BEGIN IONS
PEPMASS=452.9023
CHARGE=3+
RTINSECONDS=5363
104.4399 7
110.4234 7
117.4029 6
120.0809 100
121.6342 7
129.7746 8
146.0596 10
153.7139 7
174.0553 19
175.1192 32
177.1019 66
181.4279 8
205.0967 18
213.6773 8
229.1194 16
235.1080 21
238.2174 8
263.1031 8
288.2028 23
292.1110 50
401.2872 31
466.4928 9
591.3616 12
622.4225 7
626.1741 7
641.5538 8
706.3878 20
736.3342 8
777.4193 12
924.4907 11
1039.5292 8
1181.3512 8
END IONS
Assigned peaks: 175.1192 [y1 +R], 288.2028 [y2 +I], 401.2872 [y3 +L], 591.3616 [y4 +W(kyn)], 706.3878 [y5 +D], 777.4193 [y6 +A], 924.4907 [y7 +F], 1039.5292 [y8 +D], 205.0967 [b2 +GF], 177.1019 [a2], 229.1194 [internal-LD], 235.1080 [internal-DF-CO], 263.1031 [internal-DF], 120.0809 [Imm-F]
Peptide: GFLDFADW(kyn)LIR, 90%
PTMs: oxidation to kynurenine on W8; Theoretical neutral mass: 1355.6874 Da; Precursor error: -1.7 ppm; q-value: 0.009; From protein: Phosphatidylserine decarboxylase (ASPBRDRAFT_49221, A0A1L9U396); Position in protein: 47-57; Organism: Aspergillus brasiliensis; Neutral mass: 1355.685 Da

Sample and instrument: This one is from Aspergillus brasiliensis CBS 101740. The protease used was trypsin. Acquired on Q Exactive HF.